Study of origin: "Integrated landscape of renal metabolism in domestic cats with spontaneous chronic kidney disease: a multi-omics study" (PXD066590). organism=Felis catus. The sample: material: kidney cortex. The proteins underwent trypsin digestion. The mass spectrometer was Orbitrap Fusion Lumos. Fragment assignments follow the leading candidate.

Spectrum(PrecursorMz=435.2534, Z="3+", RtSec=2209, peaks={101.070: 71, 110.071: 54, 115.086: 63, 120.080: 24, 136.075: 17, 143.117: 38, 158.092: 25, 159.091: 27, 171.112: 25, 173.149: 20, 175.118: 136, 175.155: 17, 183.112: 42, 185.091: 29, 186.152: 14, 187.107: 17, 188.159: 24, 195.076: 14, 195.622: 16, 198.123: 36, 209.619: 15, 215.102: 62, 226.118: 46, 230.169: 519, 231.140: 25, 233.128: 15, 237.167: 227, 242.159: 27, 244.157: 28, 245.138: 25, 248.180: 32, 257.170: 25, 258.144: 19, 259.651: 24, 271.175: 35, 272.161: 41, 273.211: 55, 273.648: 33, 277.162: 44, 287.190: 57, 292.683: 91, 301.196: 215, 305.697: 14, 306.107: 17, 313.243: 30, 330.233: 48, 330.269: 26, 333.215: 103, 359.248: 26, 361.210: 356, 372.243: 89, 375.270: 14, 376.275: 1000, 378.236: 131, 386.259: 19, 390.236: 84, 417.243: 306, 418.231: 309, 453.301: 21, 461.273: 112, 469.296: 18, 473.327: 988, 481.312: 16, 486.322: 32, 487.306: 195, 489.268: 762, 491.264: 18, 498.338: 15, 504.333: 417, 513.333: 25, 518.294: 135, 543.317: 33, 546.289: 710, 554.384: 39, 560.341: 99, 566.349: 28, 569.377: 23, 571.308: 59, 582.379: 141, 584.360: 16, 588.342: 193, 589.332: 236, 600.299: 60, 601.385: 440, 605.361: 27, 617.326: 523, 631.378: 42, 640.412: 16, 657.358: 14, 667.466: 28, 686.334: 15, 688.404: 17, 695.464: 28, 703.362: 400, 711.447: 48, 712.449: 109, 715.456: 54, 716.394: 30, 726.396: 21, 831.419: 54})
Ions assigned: 376.275 -> y1; 473.327 -> y2; 237.167 -> y2^2; 287.190 -> b1; 418.231 -> b2; 546.289 -> b3; 617.326 -> b4; 716.394 -> b5; 831.419 -> b6; 359.248 -> y1-17; 600.299 -> b4-17; 390.236 -> a2; 518.294 -> a3; 589.332 -> a4; 101.070 -> Q immonium; 230.169 -> whole tag
Ranked matches:
1) [TMT6plex]-GMQAVDPK[TMT6plex] | 0.95
Modified residues: a TMT 6/10/11-plex tag on the N-terminus and a TMT 6/10/11-plex tag on K8 | Formula: C51[13C]8H100N12[15N]2O16S | Error: +0.9 ppm | Share of listed intensity explained: 45% | Backbone bonds with an ion: 7 of 7 | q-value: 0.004 | Neutral mass: 1302.738 Da